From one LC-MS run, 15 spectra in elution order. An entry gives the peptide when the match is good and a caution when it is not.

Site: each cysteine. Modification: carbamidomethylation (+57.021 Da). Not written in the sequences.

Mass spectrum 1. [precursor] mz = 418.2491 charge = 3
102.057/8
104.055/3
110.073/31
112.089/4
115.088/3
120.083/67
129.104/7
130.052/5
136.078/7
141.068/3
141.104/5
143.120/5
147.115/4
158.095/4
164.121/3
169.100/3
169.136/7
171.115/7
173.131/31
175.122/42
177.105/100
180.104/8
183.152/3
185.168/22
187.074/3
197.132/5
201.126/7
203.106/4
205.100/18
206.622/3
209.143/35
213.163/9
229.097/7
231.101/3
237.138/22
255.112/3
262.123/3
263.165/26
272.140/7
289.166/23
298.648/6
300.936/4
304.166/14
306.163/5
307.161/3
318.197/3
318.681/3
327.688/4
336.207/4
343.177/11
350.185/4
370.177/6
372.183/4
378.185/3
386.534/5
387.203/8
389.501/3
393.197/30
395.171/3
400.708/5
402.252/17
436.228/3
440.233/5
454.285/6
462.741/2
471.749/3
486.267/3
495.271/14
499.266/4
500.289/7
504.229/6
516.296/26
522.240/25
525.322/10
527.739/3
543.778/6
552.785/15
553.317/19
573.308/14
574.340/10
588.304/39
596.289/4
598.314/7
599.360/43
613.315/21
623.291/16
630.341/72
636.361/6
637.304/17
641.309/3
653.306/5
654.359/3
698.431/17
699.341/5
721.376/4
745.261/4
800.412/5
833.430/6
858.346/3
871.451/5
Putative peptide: unidentified

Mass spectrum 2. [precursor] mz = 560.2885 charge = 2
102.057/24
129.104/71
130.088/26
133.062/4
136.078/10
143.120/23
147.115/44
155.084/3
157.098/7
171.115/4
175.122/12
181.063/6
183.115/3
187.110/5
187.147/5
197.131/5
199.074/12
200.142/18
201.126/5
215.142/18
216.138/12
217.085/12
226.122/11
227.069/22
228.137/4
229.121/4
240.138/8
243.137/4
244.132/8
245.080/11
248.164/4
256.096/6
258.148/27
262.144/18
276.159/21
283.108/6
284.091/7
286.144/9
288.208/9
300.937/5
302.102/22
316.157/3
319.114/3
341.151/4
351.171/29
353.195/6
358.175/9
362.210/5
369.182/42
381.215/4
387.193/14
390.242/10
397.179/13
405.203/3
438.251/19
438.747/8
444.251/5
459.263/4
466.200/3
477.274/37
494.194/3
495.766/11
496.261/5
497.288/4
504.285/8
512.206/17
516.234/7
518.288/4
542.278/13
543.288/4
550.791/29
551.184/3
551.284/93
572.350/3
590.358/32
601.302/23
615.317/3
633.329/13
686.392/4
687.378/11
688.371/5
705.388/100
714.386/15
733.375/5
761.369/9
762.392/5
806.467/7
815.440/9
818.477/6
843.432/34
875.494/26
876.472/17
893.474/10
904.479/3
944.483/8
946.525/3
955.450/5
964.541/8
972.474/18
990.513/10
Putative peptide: KEEEEKAEK
ID confidence: less likely, 35%
Peaks accounted for: 147.115 y1 +K | 276.159 y2 +E | 733.375 y6 | 258.148 b2 +KE | 387.193 b3 +E | 516.234 b4 +E | 129.104 y1-H2O | 130.088 y1-NH3 | 240.138 b2-H2O | 369.182 b3-H2O | 955.450 b8-H2O | 551.284 p-H2O 2+ | 102.057 imm. E

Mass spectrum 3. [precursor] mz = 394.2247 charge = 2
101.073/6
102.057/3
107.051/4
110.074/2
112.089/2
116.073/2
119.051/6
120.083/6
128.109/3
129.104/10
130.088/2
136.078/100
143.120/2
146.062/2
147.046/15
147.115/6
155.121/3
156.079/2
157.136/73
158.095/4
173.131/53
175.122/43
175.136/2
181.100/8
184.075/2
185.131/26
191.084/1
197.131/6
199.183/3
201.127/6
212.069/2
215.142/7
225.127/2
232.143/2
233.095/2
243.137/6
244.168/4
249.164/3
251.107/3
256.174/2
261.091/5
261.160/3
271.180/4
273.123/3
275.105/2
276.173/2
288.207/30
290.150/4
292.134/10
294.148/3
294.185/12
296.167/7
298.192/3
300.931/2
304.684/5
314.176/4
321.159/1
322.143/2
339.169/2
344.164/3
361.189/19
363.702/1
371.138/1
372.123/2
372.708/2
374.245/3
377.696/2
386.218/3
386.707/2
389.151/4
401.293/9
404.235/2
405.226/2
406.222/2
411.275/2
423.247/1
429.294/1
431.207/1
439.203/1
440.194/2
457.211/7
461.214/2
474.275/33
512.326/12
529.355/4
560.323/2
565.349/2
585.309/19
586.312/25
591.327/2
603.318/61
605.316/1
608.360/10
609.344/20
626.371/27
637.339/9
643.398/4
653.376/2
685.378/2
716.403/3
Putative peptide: ALELADR
ID confidence: highly likely, 95%
Monoisotopic mass: 786.4236 Da
Precursor error: +14.3 ppm
Peaks accounted for: 175.122 y1 +R | 290.150 y2 +D | 361.189 y3 +A | 474.275 y4 +L | 603.318 y5 +E | 716.403 y6 +L | 185.131 b2 +AL | 314.176 b3 +E | 158.095 y1-NH3 | 273.123 y2-NH3 | 344.164 y3-NH3 | 585.309 y5-H2O | 296.167 b3-H2O | 157.136 a2 | 102.057 imm. E | 112.089 imm. R-NH3

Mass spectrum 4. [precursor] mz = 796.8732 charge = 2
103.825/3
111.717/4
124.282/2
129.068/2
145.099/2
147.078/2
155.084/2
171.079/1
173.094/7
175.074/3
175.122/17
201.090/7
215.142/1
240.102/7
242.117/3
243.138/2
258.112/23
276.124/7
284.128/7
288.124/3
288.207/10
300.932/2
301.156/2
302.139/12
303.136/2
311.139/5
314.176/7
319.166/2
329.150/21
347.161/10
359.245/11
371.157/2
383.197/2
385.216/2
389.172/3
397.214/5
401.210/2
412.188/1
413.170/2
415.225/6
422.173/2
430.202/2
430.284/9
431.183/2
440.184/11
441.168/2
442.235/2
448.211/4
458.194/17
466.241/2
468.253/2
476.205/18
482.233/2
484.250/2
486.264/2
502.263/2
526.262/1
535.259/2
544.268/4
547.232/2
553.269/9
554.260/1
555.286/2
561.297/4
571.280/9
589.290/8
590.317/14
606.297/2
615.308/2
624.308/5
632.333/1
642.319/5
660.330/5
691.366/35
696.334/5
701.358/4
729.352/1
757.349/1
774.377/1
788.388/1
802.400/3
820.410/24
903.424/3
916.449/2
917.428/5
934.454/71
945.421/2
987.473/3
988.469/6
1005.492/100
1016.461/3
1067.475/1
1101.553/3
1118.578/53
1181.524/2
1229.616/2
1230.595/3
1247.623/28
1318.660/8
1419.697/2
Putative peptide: NSPLNCSLCTVGDR
ID confidence: more likely than not, 70%
Peaks accounted for: 175.122 y1 +R | 820.410 y7 | 1067.475 y9 +CS | 1181.524 y10 +N | 696.334 y12 2+ +PL | 802.400 y7-H2O
Likely co-fragmented peptide: SSTAELANETCAAIR (2+), giving 175.074 b2 | 276.124 b3 | 288.207 y2 | 347.161 b4 | 359.245 y3 | 430.284 y4 | 476.205 b5 | 589.290 b6 | 590.317 y5 | 660.330 b7 | 691.366 y6 | 774.377 b8 | 903.424 b9 | 934.454 y8 | 1005.492 y9 | 1118.578 y10 | 1247.623 y11 | 1318.660 y12

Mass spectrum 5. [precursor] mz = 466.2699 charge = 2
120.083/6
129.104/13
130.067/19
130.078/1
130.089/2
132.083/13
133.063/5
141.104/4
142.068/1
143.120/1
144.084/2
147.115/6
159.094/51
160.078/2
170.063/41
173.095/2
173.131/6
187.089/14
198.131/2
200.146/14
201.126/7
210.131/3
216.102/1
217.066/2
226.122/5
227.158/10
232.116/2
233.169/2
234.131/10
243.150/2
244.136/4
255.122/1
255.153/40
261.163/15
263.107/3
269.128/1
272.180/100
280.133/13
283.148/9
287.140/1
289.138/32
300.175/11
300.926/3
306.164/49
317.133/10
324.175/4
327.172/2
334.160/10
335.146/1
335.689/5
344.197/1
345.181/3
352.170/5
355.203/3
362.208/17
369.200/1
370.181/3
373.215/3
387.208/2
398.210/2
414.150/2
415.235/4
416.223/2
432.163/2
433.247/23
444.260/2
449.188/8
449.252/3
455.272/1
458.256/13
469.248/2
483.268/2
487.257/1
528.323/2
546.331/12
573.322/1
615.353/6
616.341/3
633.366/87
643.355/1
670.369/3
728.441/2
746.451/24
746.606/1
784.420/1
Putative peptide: no peptide assigned

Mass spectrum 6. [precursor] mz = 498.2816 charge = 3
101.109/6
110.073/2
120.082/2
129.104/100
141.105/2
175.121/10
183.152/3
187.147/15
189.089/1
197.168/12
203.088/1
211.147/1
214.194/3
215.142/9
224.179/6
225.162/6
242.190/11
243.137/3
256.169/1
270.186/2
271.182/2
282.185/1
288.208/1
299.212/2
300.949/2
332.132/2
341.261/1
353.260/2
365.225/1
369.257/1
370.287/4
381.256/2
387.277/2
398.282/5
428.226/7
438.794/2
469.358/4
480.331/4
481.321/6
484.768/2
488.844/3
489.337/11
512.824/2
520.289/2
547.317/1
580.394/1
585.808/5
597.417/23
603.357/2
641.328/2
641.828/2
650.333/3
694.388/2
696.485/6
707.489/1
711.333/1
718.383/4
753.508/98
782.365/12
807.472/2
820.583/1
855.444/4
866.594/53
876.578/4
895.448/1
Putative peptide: unknown

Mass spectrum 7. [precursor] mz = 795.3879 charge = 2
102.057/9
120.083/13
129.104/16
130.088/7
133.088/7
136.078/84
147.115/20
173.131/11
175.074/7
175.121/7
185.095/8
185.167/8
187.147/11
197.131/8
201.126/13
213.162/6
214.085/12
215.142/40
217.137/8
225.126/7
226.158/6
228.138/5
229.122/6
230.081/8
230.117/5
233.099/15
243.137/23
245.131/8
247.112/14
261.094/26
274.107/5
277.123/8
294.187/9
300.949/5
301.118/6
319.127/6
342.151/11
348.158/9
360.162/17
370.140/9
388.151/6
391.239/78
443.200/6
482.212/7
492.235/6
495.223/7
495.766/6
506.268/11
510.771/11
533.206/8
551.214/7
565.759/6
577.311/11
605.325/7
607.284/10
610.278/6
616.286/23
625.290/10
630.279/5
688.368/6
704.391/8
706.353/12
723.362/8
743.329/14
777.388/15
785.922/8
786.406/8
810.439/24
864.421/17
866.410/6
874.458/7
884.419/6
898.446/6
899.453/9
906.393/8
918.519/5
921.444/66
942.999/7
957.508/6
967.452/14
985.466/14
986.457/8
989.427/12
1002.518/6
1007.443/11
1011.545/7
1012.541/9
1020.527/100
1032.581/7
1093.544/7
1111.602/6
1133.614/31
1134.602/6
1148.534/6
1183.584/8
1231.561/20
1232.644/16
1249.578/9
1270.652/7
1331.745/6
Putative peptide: no reliable match

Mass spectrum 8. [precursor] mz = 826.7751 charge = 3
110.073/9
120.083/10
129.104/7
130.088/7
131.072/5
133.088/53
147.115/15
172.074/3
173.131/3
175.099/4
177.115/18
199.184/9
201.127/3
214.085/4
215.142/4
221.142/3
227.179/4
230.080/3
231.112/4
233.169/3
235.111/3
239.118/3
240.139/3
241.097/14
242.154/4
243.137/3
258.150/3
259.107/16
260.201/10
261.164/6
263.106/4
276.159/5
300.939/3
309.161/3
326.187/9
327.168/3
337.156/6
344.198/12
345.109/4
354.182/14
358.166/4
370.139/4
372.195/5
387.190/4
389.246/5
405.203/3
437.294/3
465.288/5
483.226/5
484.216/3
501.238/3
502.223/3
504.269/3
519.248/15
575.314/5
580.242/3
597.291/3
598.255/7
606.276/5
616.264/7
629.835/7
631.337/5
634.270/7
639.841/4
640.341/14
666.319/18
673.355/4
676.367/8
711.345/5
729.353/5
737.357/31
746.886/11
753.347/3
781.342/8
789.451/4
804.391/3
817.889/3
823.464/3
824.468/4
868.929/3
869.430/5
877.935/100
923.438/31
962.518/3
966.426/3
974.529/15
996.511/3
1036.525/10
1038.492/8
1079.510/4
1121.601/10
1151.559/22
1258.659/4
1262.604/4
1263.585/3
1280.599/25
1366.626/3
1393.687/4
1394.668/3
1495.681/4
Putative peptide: no confident match

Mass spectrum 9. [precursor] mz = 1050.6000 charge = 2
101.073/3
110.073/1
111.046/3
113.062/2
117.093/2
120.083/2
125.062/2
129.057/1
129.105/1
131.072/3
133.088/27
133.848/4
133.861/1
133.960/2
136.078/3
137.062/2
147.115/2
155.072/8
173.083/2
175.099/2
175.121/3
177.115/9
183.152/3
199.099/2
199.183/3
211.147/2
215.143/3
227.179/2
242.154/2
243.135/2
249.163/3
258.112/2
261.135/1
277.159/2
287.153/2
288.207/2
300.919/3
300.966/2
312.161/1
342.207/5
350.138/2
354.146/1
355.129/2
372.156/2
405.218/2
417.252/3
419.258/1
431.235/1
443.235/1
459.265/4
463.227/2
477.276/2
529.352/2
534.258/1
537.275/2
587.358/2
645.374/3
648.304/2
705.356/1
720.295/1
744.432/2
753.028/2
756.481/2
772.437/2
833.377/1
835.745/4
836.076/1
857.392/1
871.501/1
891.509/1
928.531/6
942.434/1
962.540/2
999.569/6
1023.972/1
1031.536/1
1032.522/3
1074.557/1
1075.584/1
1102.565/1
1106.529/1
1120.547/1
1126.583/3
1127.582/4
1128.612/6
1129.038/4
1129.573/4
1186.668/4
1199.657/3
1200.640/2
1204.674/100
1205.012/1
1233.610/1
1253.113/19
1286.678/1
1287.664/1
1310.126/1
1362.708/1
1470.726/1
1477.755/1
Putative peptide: no peptide assigned

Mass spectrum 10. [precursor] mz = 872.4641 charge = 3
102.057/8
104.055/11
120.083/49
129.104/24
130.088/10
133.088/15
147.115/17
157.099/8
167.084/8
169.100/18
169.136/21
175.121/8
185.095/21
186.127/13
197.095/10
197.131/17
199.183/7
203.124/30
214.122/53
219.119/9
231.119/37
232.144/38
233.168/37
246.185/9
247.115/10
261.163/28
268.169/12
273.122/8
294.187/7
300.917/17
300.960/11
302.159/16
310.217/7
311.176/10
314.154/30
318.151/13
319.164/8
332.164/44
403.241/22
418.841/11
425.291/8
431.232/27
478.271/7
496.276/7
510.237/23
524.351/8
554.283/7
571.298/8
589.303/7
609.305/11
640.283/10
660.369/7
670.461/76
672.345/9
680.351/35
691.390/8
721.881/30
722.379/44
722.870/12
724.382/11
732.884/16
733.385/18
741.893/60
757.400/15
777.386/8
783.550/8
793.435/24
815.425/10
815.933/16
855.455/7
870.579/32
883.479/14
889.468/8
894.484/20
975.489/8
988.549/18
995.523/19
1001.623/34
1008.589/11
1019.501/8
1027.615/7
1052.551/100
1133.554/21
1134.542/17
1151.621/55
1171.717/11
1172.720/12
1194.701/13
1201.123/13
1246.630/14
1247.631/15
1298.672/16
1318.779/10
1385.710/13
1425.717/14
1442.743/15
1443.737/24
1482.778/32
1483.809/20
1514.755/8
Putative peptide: unassigned

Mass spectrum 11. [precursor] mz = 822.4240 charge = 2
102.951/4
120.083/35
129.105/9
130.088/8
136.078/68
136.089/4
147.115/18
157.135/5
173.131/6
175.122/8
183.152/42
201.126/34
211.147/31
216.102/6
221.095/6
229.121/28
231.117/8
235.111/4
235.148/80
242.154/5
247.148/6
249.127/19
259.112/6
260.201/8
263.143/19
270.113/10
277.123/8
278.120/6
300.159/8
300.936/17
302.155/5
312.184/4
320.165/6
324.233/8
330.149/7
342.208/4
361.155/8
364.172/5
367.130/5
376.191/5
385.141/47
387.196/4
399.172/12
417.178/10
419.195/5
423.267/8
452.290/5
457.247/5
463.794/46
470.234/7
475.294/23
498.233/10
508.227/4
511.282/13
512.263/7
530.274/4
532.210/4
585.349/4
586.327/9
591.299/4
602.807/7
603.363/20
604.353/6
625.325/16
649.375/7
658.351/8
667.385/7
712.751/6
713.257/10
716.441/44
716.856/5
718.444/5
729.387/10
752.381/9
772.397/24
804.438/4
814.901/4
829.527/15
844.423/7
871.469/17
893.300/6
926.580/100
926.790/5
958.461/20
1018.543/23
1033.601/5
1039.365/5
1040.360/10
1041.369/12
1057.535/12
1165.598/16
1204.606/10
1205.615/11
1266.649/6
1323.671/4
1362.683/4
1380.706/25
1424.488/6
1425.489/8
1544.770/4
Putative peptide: unidentified

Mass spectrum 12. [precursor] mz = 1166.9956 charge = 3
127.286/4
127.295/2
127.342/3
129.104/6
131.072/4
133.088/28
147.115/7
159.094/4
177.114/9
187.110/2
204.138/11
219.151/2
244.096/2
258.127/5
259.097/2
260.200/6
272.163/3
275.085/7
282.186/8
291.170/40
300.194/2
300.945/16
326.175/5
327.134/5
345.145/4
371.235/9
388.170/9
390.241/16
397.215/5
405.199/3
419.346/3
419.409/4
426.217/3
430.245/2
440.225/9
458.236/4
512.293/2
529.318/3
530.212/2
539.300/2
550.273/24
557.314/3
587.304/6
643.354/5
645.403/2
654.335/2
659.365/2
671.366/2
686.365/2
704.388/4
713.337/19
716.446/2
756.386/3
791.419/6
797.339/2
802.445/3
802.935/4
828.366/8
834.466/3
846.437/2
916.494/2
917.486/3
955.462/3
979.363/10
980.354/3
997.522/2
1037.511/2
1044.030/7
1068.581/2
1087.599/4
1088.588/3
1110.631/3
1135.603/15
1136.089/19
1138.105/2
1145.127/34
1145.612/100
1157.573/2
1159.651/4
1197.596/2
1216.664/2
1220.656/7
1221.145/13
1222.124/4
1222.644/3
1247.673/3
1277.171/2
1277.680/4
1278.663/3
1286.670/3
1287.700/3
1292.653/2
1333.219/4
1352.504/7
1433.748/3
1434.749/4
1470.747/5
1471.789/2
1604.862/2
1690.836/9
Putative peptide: unidentified

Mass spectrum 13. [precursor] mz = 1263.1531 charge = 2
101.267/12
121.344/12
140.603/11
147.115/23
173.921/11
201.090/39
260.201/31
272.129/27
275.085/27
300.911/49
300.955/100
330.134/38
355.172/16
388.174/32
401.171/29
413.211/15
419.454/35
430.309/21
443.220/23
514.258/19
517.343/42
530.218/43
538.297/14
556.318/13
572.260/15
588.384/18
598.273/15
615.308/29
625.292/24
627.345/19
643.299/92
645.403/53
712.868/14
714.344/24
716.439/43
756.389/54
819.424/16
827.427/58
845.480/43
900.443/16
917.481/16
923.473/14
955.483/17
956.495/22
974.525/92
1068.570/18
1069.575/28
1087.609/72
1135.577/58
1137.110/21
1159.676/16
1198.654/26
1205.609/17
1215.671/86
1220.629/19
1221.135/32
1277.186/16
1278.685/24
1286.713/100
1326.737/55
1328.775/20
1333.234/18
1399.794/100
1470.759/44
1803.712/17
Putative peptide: none found

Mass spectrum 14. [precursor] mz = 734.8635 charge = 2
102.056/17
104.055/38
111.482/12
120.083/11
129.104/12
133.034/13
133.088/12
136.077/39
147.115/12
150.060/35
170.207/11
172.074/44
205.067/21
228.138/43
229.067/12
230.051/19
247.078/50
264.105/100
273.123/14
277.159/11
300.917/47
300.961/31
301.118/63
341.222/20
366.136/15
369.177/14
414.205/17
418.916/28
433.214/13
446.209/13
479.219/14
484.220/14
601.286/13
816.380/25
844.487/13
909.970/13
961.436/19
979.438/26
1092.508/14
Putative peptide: NGELSLSDYLLNM
ID confidence: almost certain, 98%
Monoisotopic mass: 1467.6915 Da
Precursor error: +14.2 ppm
Source protein: NAD(P)-dependent oxidoreductase (BTBSAS_160032, A0A1D2K1K0)
Peaks accounted for: 150.060 y1 +M | 264.105 y2 +N | 172.074 b2 +NG | 301.118 b3 +E | 414.205 b4 +L | 816.380 b8 | 979.438 b9 +Y | 247.078 y2-NH3 | 961.436 b9-H2O | 273.123 a3 | 228.138 int LN | 277.159 int YL | 341.222 int LLN | 366.136 int SDY | 479.219 int LSDY | 102.056 imm. E | 104.055 imm. M | 136.077 imm. Y

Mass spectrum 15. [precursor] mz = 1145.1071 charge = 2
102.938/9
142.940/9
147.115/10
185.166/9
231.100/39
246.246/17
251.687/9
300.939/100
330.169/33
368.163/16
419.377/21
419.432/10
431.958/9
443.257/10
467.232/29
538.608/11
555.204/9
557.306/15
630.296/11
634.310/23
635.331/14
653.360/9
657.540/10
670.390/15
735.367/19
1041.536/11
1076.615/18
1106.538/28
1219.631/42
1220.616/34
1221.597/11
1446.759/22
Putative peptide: unidentified

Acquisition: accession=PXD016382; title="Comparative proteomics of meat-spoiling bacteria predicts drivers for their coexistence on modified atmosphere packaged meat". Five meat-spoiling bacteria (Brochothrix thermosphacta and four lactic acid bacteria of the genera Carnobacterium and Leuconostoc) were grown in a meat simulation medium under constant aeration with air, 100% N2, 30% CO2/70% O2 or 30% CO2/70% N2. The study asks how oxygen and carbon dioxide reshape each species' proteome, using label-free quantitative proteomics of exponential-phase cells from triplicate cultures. Sample details: material: bacterial cells; medium: meat simulation medium; time: exponential growth phase. Enzymatic digestion was performed using trypsin. Tandem mass spectra were obtained on Q Exactive HF-X by means of HCD fragmentation.